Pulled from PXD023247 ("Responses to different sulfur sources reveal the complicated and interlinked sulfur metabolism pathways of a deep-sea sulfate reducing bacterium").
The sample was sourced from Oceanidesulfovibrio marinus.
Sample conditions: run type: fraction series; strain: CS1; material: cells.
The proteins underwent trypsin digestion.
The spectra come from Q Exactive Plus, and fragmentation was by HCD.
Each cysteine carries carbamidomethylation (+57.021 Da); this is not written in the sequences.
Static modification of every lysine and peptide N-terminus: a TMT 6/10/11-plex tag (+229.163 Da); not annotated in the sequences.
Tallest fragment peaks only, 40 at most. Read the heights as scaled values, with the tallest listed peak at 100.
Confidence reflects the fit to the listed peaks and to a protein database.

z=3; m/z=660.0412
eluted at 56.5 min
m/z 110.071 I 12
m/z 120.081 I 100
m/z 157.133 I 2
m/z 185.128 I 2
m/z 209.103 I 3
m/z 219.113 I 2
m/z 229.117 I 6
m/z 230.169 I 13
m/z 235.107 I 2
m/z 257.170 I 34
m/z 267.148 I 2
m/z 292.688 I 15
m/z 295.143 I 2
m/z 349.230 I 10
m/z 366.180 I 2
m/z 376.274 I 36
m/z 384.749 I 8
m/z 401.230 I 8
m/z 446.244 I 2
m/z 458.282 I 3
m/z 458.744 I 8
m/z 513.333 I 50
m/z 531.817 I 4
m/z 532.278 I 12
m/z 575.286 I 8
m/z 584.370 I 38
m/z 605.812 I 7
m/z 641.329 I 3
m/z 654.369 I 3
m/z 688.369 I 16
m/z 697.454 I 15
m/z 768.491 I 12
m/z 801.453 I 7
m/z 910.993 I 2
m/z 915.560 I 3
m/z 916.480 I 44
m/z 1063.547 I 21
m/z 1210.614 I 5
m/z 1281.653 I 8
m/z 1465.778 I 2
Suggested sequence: SEELLDFFALAHK (confidence 99%)
Mods: only the fixed ones
Chemical formula: C87[13C]8H146N18[15N]2O25
Calculated mass: 1977.0977 Da
Precursor error: +2.1 ppm
Share of listed intensity explained: 91%
Stretches of unproven order: S1-E2
Fragment annotation: 110.071 -> Imm-H; 120.081 -> Imm-F; 157.133 -> int AL-CO; 185.128 -> int AL; 209.103 -> int AH; 219.113 -> int FA; 229.117 -> int LD; 230.169 -> whole tag; 257.170 -> y(2)^2+; 267.148 -> int FF-CO; 292.688 -> y(3)^2+; 295.143 -> int FF; 349.230 -> y(4)^2+; 366.180 -> int FFA; 376.274 -> y(1); 384.749 -> y(5)^2+; 446.244 -> b(2); 458.282 -> y(6)^2+; 513.333 -> y(2); 531.817 -> y(7)^2+; 575.286 -> b(3); 584.370 -> y(3); 688.369 -> b(4); 697.454 -> y(4); 768.491 -> y(5); 801.453 -> b(5); 915.560 -> y(6); 916.480 -> b(6); 1063.547 -> b(7); 1210.614 -> b(8); 1281.653 -> b(9); 1465.778 -> b(11)